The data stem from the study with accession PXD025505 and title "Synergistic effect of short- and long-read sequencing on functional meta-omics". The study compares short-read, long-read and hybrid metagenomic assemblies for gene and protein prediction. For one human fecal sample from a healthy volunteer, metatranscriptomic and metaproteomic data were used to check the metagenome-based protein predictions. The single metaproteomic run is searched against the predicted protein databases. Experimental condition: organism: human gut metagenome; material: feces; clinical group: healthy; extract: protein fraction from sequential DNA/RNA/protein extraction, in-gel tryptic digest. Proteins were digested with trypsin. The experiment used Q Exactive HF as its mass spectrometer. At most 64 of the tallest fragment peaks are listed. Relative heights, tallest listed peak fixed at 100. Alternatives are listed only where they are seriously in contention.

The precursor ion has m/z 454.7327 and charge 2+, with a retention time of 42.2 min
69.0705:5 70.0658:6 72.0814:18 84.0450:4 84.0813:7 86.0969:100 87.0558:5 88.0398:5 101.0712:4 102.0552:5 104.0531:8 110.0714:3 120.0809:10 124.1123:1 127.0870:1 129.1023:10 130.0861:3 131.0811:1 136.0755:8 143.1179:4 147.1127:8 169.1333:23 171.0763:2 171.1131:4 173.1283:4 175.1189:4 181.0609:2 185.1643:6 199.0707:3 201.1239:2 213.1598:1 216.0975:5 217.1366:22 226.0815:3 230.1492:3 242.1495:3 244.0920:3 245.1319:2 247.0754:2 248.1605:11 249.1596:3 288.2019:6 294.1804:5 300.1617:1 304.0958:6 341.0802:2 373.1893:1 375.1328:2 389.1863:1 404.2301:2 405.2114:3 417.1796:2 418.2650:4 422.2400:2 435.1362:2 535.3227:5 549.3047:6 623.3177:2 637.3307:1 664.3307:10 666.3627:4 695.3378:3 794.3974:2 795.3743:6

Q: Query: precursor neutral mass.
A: It comes to 907.451 Da, via (m/z − 1.00728) × 2.

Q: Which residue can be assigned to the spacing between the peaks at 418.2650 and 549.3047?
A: The peaks are 131.0397 apart, matching methionine (M) with residue mass 131.0405.

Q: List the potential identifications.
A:
1. IMDMGITK	99%

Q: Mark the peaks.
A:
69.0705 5 unassigned
70.0658 6 unassigned
72.0814 18 unassigned
84.0450 4 unassigned
84.0813 7 K-NH3 immonium
86.0969 100 L/I immonium
87.0558 5 unassigned
88.0398 5 D immonium
101.0712 4 unassigned
102.0552 5 unassigned
104.0531 8 M immonium
110.0714 3 unassigned
120.0809 10 unassigned
124.1123 1 unassigned
127.0870 1 unassigned
129.1023 10 y(1)-H2O
130.0861 3 y(1)-NH3
131.0811 1 unassigned
136.0755 8 unassigned
143.1179 4 int GI-CO
147.1127 8 y(1)
169.1333 23 unassigned
171.0763 2 unassigned
171.1131 4 int GI
173.1283 4 unassigned
175.1189 4 unassigned
181.0609 2 unassigned
185.1643 6 unassigned
199.0707 3 unassigned
201.1239 2 y(4)-NH3^2
213.1598 1 unassigned
216.0975 5 unassigned
217.1366 22 a(2)
226.0815 3 unassigned
230.1492 3 y(2)-H2O
242.1495 3 unassigned
244.0920 3 unassigned
245.1319 2 b(2)
247.0754 2 int MD
248.1605 11 y(2)
249.1596 3 unassigned
288.2019 6 unassigned
294.1804 5 unassigned
300.1617 1 unassigned
304.0958 6 int DMG
341.0802 2 unassigned
373.1893 1 unassigned
375.1328 2 unassigned
389.1863 1 y(7)-H2O^2
404.2301 2 unassigned
405.2114 3 unassigned
417.1796 2 int DMGI
418.2650 4 y(4)
422.2400 2 unassigned
435.1362 2 int MDMG
535.3227 5 unassigned
549.3047 6 y(5)
623.3177 2 unassigned
637.3307 1 unassigned
664.3307 10 y(6)
666.3627 4 unassigned
695.3378 3 unassigned
794.3974 2 unassigned
795.3743 6 y(7)
Apparently also in the isolation window: NEMLQFK, 2+, precursor 455.23. Ions: b(2) 244.0920, y(2) 294.1804, b(3) 375.1328, y(3) 422.2400, y(4) 535.3227, y(5) 666.3627